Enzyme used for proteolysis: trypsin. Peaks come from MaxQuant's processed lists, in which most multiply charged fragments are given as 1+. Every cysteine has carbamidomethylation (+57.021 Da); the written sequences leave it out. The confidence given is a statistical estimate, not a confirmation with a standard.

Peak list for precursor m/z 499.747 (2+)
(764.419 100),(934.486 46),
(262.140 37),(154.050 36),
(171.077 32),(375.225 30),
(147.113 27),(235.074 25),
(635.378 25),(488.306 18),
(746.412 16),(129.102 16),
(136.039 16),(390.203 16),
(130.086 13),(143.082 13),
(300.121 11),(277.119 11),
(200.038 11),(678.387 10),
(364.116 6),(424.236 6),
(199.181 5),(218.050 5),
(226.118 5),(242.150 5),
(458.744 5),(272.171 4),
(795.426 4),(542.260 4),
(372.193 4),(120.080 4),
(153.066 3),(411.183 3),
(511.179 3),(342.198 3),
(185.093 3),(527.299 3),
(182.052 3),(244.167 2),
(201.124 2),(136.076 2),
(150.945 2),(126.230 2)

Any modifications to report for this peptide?
Yes, it carries oxidation on M2.

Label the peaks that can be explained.
147.113 y1
262.140 y2
375.225 y3
488.306 y4
635.378 y5
764.419 y6
235.074 b2
364.116 b3
511.179 b4
129.102 y1-H2O
130.086 y1-NH3
746.412 y6-H2O
171.077 b2-CH4SO
300.121 b3-CH4SO
277.119 EF internal
372.193 EFL-H2O internal
390.203 EFL internal
120.080 Imm-F

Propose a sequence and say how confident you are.
- SM[Oxidation]EFLLDK, near certain

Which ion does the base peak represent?
The signal at m/z 764.419 corresponds to y6, namely the last 6 residues (EFLLDK), charge 1+.

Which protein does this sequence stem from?
Serine/arginine repetitive matrix protein 2 isoform X1 (LOC118263020, A0A9R0CVH6, Spodoptera frugiperda), residues 659 to 666; it is shared, with other genes numbering 2.